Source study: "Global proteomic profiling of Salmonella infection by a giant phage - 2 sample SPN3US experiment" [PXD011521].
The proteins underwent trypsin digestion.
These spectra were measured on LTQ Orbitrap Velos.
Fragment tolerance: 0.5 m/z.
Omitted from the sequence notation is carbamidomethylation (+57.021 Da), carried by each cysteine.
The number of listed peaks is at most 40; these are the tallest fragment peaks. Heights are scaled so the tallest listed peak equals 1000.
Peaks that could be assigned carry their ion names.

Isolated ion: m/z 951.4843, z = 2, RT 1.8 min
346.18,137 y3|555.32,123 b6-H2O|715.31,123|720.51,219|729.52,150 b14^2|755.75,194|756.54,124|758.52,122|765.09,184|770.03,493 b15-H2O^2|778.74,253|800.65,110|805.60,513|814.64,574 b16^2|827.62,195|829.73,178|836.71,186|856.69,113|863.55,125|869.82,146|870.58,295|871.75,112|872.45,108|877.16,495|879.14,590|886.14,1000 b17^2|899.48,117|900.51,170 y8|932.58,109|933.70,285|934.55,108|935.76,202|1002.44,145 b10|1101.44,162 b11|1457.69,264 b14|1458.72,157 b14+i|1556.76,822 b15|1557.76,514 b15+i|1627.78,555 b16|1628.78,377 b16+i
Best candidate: SVDEAANSDIVDKLVAE[Methyl]L
Confidence: uncertain, 40%
Neutral mass: 1900.954 Da